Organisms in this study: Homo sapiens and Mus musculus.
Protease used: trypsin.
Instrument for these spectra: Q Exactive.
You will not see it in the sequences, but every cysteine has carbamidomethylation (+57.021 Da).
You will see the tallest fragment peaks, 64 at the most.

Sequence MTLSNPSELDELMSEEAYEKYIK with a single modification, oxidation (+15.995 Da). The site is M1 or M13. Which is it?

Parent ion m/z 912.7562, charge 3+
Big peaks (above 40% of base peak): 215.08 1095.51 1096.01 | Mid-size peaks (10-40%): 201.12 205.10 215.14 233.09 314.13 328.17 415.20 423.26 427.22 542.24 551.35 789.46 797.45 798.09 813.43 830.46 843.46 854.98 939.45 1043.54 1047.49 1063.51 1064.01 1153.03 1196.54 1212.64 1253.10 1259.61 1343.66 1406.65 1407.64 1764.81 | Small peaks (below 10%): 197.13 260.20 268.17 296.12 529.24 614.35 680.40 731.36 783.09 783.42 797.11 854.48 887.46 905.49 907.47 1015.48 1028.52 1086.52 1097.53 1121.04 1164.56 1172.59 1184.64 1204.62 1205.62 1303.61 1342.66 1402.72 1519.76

Site: M13. Peptide: MTLSNPSELDELM[Oxidation]SEEAYEKYIK. Checked against b2 at 233.09, y18++ at 1095.51 and y11 at 1406.65: M13 fits, no fit for M1.

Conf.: very strong
Fragment matches:
- 1096.01: y18++ 13C
- 1095.51: y18++
- 215.08: b2-H2O
- 328.17: b3-H2O
- 1064.01: y18-CH4SO++ 13C
- 233.09: b2
- 205.10: a2
- 1063.51: y18-CH4SO++
- 542.24: int(PSELD)
- 1259.61: y10
- 423.26: y3
- 1043.54: y8
- 551.35: y4
- 1406.65: y11
- 314.13: int(PSE)
- 415.20: b4-H2O
- 1343.66: y11-CH4SO 13C
- 843.46: y6
- 427.22: int(PSEL)
- 296.12: int(PSE-H2O)
- 1342.66: y11-CH4SO
- 1172.59: y9
- 680.40: y5
- 529.24: b5-H2O
- 1519.76: y12
- 1086.52: y18-H2O++
- 260.20: y2